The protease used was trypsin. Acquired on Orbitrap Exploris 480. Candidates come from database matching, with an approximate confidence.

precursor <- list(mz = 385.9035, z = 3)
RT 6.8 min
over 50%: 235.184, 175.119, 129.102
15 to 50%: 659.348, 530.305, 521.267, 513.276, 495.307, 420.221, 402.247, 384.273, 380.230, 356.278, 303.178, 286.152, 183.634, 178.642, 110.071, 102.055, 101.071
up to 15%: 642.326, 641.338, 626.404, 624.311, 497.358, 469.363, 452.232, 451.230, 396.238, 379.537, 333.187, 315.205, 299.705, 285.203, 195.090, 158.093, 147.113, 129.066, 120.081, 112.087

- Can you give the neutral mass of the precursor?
  A neutral mass of 1154.689 Da follows from (m/z − 1.00728) × 3.

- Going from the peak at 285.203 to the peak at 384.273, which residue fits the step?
  Delta = 99.070; match: valine (V) (residue mass 99.068).

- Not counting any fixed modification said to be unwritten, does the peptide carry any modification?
  No, none to report.

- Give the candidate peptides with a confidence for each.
  RKVIEQVQR
Estimated probability: 99%

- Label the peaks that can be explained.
  101.071 [Imm-Q], 102.055 [Imm-E], 112.087 [Imm-R-NH3], 158.093 [y(1)-NH3], 175.119 [y(1)], 183.634 [b(3)-H2O++], 285.203 [b(2)], 286.152 [y(2)-NH3], 303.178 [y(2)], 356.278 [a(3)], 380.230 [parent-NH3+++], 384.273 [b(3)], 402.247 [y(3)], 469.363 [a(4)], 497.358 [b(4)], 513.276 [y(4)-NH3], 530.305 [y(4)], 626.404 [b(5)], 641.338 [y(5)-H2O], 642.326 [y(5)-NH3], 659.348 [y(5)]

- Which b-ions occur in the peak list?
  b2, b3, b4 and b5.

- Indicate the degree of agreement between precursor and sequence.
  m/z (calc) = 385.9034; error = +0.2 ppm.

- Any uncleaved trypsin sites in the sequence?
  Number missed: 2, directly after R1 and K2.